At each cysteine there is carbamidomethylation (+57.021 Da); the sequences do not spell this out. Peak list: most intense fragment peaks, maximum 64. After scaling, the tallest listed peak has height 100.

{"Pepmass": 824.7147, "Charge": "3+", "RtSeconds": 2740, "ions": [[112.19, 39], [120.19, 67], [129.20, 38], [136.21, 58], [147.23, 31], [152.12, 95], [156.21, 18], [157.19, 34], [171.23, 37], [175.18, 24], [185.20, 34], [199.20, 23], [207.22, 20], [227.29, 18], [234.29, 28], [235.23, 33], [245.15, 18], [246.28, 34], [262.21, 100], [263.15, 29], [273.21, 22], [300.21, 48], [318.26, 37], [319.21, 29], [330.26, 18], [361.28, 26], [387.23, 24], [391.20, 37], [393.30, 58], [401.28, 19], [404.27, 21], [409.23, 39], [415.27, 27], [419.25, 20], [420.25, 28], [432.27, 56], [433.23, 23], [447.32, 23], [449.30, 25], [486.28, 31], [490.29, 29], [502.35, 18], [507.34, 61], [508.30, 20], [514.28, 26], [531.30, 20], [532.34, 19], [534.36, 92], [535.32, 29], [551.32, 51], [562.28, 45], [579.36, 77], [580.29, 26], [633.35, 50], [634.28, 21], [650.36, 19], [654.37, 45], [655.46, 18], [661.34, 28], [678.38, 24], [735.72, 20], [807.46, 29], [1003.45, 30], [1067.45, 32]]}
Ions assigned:
y1 147.23
y10 1067.45
y10++ 534.36
y12++ 633.35
b2 185.20
b3 300.21
b4 447.32
y1-H2O 129.20
a2 157.19
a4 419.25
a8 807.46
immonium F 120.19
Proposed peptide: ALDFIGAM[+15.9949]DVSAPTPSSM[+15.9949]NESTAK
Reliability: 0.90
Other possibilities: n/a
Mods: oxidation on M8 and oxidation on M18; Chemical formula: C103H166N26O40S2; Theoretical neutral mass: 2471.1196 Da; Bond coverage: 6 of 23; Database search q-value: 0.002; Protein match: Uncharacterized protein YoaC (yoaC, P64491); Location: 8-31; Protein's organism: Escherichia coli; Measured neutral mass: 2471.122 Da; Order not shown by the fragments: A1-L2, I5-A12, P13-T14, P15-A23

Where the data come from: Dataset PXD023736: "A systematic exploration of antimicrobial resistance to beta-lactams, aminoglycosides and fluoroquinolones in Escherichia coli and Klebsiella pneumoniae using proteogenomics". The analysed material came from Escherichia coli. Recorded for this sample: material: cell pellet; medium: Mueller-Hinton II broth; time: overnight culture. The protease here was trypsin. Tandem mass spectra were obtained on Orbitrap Fusion Lumos by means of HCD fragmentation. Expect fragment mass errors of up to 0.5 m/z.